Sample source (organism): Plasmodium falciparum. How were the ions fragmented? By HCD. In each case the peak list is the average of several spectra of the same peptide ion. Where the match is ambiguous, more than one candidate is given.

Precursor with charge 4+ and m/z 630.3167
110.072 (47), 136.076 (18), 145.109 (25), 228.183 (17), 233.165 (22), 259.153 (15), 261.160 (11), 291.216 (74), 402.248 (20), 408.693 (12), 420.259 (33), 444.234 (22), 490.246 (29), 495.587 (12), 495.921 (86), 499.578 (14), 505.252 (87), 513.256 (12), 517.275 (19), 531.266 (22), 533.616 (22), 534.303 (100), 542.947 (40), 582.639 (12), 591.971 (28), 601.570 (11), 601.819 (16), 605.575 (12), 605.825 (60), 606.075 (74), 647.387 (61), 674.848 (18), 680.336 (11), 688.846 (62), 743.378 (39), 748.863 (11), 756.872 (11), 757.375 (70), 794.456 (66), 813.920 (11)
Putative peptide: [iTRAQ4plex]-NANSFS[Phospho]NENK[iTRAQ4plex]HIFINEK[iTRAQ4plex], high or [iTRAQ4plex]-NANS[Phospho]FSNENK[iTRAQ4plex]HIFINEK[iTRAQ4plex], very low
PTMs: an iTRAQ 4-plex tag on the N-terminus, phosphorylation on S6, an iTRAQ 4-plex tag on K10 and an iTRAQ 4-plex tag on K17 | Calculated mass: 2517.2379 Da | Intensity explained: 62% | Backbone bonds with an ion: 8 of 16 | Order taken from the database: A2-N3, F5-I12
Peaks accounted for (top candidate): [(534.303, "y3"), (606.075, "precursor-H3PO4⁴⁺+i"), (291.216, "y1"), (757.375, "b11-H3PO4²⁺"), (794.456, "y5"), (688.846, "b10-H3PO4²⁺"), (647.387, "y4"), (605.825, "precursor-H3PO4⁴⁺"), (110.072, "immonium H"), (420.259, "y2"), (145.109, "whole tag"), (233.165, "int IF-CO"), (444.234, "b3"), (531.266, "b4"), (402.248, "y2-H2O"), (517.275, "y3-NH3"), (259.153, "b1"), (513.256, "b4-H2O"), (261.160, "int IF"), (813.920, "b12-H3PO4²⁺")]